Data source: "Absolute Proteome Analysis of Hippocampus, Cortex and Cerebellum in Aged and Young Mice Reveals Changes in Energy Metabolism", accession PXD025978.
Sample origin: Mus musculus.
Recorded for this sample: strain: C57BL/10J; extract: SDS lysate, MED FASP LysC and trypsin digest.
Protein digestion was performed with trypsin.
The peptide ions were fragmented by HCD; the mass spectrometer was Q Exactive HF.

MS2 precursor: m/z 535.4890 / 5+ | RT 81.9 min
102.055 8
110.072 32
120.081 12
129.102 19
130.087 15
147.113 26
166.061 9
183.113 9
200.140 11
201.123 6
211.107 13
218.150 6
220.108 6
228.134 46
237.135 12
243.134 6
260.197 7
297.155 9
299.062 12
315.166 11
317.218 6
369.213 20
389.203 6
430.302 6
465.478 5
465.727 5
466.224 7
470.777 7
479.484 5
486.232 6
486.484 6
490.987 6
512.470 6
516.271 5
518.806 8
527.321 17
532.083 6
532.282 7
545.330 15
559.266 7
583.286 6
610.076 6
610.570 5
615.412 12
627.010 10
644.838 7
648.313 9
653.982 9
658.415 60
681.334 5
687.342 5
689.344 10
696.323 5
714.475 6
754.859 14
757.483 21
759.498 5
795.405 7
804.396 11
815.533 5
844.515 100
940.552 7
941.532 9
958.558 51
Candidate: VHAIRCDVRDPDMVHNTVLELIK
Estimated confidence: 90%
Mods: none; Intensity explained: 27%; Bonds covered: 11 of 22; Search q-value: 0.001; Species: Mus musculus; Stretches of unproven order: V1-H2, A3-D7, V8-D10, P11-D12, H15-N16, L19-L21
Interpreted peaks: 110.07 imm(H); 147.11 y1; 129.10 y1-H2O; 130.09 y1-NH3; 754.86 b13(2+); 237.14 b2; 615.41 y5; 804.40 b14(2+); 689.34 b12(2+); 627.01 y16(3+); 653.98 b17(3+); 102.06 imm(E); 532.28 precursor-NH3(5+) iso1; 260.20 y2; 389.20 b10(3+); 714.48 y6; 532.08 precursor-NH3(5+); 486.23 int DVRD; 815.53 y7
Another precursor seems to contribute: INSVLDIVAK/2 at m/z 536.33, with 218.15 y2; 228.13 b2; 315.17 b3; 317.22 y3; 430.30 y4; 527.32 b5; 545.33 y5; 658.42 y6; 757.48 y7; 844.52 y8; 958.56 y9